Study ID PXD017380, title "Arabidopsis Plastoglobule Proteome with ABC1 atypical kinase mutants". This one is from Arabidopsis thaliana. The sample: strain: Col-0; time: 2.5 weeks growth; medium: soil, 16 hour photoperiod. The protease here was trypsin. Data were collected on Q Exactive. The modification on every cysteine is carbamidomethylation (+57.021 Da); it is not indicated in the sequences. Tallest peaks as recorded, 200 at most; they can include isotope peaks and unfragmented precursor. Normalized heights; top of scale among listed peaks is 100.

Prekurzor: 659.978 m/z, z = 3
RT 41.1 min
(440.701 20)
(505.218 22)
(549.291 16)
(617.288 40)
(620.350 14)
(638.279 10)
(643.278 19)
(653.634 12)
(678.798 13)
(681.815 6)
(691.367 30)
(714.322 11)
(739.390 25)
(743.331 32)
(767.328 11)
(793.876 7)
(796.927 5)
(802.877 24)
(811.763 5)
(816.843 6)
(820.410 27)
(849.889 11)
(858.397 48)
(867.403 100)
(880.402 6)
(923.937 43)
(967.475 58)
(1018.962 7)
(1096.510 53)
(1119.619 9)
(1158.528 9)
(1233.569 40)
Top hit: MLEEIEHEFEAASDSLK, probability 99%
Mods: none | Monoisotopic mass: 1976.9037 Da | Bonds covered: 10 of 16 | Measured neutral mass: 1976.912 Da
Annotated peaks: 549.29 = y5, 691.37 = y7, 820.41 = y8, 967.48 = y9, 1096.51 = y10, 1233.57 = y11, 617.29 = y11²⁺, 681.82 = y12²⁺, 802.88 = y14²⁺, 867.40 = y15²⁺, 923.94 = y16²⁺, 1158.53 = b9, 793.88 = y14-H2O²⁺, 858.40 = y15-H2O²⁺